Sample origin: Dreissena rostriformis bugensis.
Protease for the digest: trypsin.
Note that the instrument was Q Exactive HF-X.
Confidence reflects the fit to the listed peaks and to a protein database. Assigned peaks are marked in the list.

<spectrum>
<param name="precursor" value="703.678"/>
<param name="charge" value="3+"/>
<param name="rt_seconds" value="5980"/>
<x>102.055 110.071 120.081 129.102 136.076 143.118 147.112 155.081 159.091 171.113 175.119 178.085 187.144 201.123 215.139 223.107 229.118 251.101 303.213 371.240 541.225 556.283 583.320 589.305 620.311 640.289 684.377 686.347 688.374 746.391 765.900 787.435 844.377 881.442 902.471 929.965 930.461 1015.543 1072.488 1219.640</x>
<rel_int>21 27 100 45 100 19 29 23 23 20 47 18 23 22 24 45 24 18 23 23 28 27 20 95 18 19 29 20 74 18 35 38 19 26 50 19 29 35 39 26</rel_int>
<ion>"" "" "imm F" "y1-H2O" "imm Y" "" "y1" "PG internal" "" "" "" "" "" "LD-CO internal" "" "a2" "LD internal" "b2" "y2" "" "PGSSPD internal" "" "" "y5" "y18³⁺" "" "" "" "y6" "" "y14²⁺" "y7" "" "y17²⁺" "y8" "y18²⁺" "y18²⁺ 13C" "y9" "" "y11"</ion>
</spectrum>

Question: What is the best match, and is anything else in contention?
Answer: YSPGSSPDVGFLDVVGNDRK (99%)